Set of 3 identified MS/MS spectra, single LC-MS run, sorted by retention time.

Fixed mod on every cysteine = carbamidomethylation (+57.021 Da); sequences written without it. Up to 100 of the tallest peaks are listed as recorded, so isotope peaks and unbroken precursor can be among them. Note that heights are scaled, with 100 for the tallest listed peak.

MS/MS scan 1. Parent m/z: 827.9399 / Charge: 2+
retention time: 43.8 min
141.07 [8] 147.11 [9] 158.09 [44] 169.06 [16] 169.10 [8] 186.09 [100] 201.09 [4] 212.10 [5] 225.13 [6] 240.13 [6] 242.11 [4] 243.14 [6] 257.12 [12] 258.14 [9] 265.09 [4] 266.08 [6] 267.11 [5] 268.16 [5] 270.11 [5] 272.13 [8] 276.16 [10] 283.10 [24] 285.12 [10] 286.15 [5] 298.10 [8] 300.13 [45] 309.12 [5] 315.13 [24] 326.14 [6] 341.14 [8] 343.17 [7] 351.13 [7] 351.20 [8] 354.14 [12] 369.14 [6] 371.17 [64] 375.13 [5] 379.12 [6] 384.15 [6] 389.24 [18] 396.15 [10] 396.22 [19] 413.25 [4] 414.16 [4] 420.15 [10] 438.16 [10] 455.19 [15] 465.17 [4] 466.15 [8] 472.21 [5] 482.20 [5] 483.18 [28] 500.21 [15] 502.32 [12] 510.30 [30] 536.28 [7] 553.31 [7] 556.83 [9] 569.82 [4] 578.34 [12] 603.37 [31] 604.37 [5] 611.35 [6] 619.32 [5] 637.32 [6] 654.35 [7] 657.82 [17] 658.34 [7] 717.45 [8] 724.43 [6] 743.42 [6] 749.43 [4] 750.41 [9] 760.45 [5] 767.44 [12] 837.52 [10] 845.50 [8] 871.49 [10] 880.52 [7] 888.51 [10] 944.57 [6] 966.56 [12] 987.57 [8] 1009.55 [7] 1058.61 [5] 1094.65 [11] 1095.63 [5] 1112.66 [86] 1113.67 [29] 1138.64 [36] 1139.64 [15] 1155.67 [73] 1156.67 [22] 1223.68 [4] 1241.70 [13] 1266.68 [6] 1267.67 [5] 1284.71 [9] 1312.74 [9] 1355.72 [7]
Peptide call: NANAEPAVQR[Deamidated]TLLEK
Probability correct: 98%
Precursor error: -2.0 ppm | Matched intensity: 58% | Cleavages seen: 12 of 14
Matched peaks: {"147.11": "y_1", "276.16": "y_2", "389.24": "y_3", "502.32": "y_4", "603.37": "y_5", "760.45": "y_6", "888.51": "y_7", "987.57": "y_8", "1155.67": "y_10", "578.34": "y_10^2", "1284.71": "y_11", "186.09": "b_2", "300.13": "b_3", "371.17": "b_4", "500.21": "b_5", "258.14": "y_2-H2O", "743.42": "y_6-NH3", "871.49": "y_7-NH3", "1138.64": "y_10-NH3", "569.82": "y_10-NH3^2", "169.06": "b_2-NH3", "283.10": "b_3-NH3", "354.14": "b_4-NH3", "482.20": "b_5-H2O", "483.18": "b_5-NH3", "158.09": "a_2", "272.13": "a_3", "343.17": "a_4", "472.21": "a_5", "169.10": "int. PA", "201.09": "int. AE", "257.12": "int. ANA", "268.16": "int. PAV", "286.15": "int. QR[Deamidated]", "315.13": "int. NAE", "396.22": "int. PAVQ", "553.31": "int. PAVQR[Deamidated]", "654.35": "int. PAVQR[Deamidated]T", "604.37": "y_5 iso1", "1139.64": "y_10-NH3 iso1", "1156.67": "y_10 iso1"}

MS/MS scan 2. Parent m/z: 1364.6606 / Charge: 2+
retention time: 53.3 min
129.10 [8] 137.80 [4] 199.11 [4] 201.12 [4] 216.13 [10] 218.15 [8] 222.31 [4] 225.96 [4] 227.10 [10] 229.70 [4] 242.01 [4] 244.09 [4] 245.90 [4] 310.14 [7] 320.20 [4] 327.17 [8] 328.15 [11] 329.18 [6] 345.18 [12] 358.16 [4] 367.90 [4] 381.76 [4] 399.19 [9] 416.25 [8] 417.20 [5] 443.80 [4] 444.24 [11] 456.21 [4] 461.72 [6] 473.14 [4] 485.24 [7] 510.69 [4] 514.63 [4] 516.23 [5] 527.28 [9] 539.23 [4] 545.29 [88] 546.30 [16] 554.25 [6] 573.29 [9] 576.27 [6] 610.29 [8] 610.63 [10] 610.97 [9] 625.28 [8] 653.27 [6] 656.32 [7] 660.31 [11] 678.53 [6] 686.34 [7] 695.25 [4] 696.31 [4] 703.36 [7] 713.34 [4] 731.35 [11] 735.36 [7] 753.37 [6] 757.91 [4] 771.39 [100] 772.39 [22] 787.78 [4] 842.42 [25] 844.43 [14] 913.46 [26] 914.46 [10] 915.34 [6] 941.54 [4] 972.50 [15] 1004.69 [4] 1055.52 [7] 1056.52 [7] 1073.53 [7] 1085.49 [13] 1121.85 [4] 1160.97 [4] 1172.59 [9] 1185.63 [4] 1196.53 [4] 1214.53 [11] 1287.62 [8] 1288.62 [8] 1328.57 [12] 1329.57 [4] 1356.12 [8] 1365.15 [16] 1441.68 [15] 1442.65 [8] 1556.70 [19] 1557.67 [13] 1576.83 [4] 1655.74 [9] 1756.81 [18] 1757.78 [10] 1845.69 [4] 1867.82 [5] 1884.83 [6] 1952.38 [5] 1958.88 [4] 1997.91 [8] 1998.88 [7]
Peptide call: SKEVESALQTVDLNEGDAAPEPTEAK
Probability correct: 99%
Precursor error: -0.7 ppm | Matched intensity: 71% | Cleavages seen: 19 of 25
Matched peaks: {"218.15": "y_2", "545.29": "y_5", "771.39": "y_7", "842.42": "y_8", "913.46": "y_9", "1085.49": "y_11", "1214.53": "y_12", "1328.57": "y_13", "1441.68": "y_14", "1556.70": "y_15", "1655.74": "y_16", "1756.81": "y_17", "216.13": "b_2", "345.18": "b_3", "444.24": "b_4", "573.29": "b_5", "660.31": "b_6", "731.35": "b_7", "844.43": "b_8", "972.50": "b_9", "1073.53": "b_10", "1172.59": "b_11", "1287.62": "b_12", "129.10": "y_1-H2O", "201.12": "y_2-NH3", "329.18": "y_3-H2O", "527.28": "y_5-H2O", "656.32": "y_6-H2O", "753.37": "y_7-H2O", "1196.53": "y_12-H2O", "1867.82": "y_18-NH3", "199.11": "b_2-NH3", "327.17": "b_3-H2O", "328.15": "b_3-NH3", "713.34": "b_7-H2O", "1055.52": "b_10-H2O", "416.25": "a_4", "703.36": "a_7", "1356.12": "precursor-NH3^2", "227.10": "int. PE", "244.09": "int. NE", "358.16": "int. EVE", "399.19": "int. PTEA", "554.25": "int. PEPTE", "625.28": "int. PEPTEA", "546.30": "y_5 iso1", "772.39": "y_7 iso1", "914.46": "y_9 iso1", "1056.52": "b_10-H2O iso1", "1288.62": "b_12 iso1", "1329.57": "y_13 iso1"}

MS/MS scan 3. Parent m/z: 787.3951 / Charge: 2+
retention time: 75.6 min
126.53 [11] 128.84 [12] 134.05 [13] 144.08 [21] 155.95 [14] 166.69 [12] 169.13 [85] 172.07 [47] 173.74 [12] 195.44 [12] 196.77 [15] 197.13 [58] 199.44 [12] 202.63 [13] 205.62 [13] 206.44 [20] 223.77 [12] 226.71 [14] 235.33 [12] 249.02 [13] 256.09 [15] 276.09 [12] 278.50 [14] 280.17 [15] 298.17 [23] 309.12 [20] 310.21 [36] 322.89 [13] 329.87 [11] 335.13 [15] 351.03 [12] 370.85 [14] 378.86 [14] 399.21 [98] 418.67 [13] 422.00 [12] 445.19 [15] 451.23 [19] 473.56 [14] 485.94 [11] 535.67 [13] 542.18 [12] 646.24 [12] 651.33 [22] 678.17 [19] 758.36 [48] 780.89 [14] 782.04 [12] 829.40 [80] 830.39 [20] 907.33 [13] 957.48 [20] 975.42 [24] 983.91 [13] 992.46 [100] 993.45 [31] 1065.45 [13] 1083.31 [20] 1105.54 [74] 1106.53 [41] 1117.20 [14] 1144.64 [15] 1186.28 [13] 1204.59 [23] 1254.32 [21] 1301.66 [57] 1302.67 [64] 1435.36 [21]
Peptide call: [Carbamyl]-QTPVLYAMLDHSR
Probability correct: 99%
Precursor error: +2.4 ppm | Matched intensity: 46% | Cleavages seen: 7 of 12
Matched peaks: {"399.21": "y_3", "758.36": "y_6", "829.40": "y_7", "992.46": "y_8", "1105.54": "y_9", "1301.66": "y_11", "651.33": "y_11^2", "172.07": "b_1", "975.42": "y_8-NH3", "256.09": "b_2-NH3", "451.23": "b_4-H2O", "144.08": "a_1", "280.17": "int. TPV-H2O", "298.17": "int. TPV", "310.21": "int. PVL", "830.39": "y_7 iso1", "1302.67": "y_11 iso1"}

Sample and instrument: Derived from Homo sapiens. Experimental condition: clinical group: histologically normal; time: adult; material: spinal cord; extract: basic reversed-phase peptide fractionation; method: basic reversed-phase fractionation, LTQ Orbitrap Elite; fraction: 22. Peptides were produced with trypsin as the protease. The fragments were produced by HCD.